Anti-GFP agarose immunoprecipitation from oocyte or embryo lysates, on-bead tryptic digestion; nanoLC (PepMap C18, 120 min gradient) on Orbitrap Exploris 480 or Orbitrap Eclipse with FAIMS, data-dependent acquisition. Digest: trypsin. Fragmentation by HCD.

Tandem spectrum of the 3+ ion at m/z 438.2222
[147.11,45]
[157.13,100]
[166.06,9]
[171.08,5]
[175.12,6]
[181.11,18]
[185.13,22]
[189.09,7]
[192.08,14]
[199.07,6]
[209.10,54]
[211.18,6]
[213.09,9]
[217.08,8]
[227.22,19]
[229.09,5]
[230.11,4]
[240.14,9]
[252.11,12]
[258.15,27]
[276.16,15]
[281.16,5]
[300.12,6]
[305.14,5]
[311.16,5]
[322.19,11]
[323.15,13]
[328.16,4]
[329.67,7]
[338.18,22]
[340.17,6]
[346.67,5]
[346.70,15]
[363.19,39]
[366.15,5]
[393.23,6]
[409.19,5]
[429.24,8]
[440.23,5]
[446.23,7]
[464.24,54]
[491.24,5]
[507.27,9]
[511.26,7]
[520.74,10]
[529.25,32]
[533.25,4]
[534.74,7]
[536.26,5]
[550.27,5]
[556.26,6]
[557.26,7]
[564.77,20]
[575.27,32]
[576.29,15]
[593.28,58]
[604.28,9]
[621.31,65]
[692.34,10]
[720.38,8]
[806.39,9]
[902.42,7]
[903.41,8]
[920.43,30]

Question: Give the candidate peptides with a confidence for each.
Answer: ALAHNNVETSEK
Match probability: 0.99

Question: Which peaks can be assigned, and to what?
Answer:
157.13 → a2
621.31 → b6
593.28 → y5
464.24 → y4
209.10 → internal AH
147.11 → y1
363.19 → y3
575.27 → y5-18
529.25 → y9^2
920.43 → y8
258.15 → y2-18
185.13 → b2
564.77 → y10^2
181.11 → internal AH-28
276.16 → y2
323.15 → internal AHN
252.11 → internal HN
322.19 → internal LAH
692.34 → y6
520.74 → y9-17^2
604.28 → b6-17
507.27 → b5
806.39 → y7
903.41 → y8-17
720.38 → b7
217.08 → internal SE
189.09 → internal TS
446.23 → y4-18
902.42 → y8-18
556.26 → y10-17^2
199.07 → internal SE-18
393.23 → b4
366.15 → internal HNN
346.67 → y6^2
311.16 → b6^2
171.08 → internal TS-18
229.09 → internal NN
328.16 → internal NNV

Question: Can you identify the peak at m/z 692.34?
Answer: m/z 692.34 is labelled y6, which refers to the last 6 residues (VETSEK), charge 1+.

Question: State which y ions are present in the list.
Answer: y1, y2, y3, y4, y5, y6, y7, y8, y9 and y10.

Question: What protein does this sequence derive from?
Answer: Rap1 GTPase-GDP dissociation stimulator 1 isoform X1 (rap1gds1, A0AC58G1P4), residues 33 to 44.

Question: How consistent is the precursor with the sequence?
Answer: The deviation from the calculated m/z of 438.2212 is +2.2 ppm.